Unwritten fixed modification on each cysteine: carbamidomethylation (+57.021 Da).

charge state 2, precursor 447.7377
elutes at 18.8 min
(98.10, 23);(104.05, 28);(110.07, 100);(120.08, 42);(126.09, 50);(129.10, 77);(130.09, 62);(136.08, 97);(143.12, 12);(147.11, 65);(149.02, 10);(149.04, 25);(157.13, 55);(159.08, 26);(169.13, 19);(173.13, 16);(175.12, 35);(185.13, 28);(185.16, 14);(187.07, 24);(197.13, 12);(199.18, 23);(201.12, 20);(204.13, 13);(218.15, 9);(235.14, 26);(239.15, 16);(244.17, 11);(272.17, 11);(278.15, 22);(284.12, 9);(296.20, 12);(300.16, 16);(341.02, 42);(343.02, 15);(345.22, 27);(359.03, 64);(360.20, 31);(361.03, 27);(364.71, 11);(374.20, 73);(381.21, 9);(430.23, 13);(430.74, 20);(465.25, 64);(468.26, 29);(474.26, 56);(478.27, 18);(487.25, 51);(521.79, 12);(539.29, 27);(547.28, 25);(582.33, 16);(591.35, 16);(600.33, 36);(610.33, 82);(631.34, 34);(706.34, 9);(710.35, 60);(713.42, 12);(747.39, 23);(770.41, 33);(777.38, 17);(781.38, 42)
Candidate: IAYSDGLR (prob. 0.98)
Modified residues: none
Chemical formula: C39H63N11O13
Calculated monoisotopic mass: 893.4607 Da
Precursor mass error: +0.2 ppm
Explained intensity: 18%
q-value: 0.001
Measured neutral mass: 893.461 Da
Residues the ladder does not order: S4-D5, G6-L7
Fragment matches:
- imm. Y, 136.08
- y6, 710.35
- a2, 157.13
- y7, 781.38
- y1, 175.12
- b2, 185.13
- y3, 345.22
- y5, 547.28

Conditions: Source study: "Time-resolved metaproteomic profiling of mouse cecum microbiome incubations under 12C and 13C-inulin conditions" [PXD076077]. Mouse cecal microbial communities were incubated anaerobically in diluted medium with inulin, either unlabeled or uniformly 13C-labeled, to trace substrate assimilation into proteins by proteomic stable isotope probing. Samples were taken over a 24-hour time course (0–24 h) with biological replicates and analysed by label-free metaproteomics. Cleaved with trypsin. Peptides were fragmented with HCD and the spectra were recorded on Orbitrap Fusion.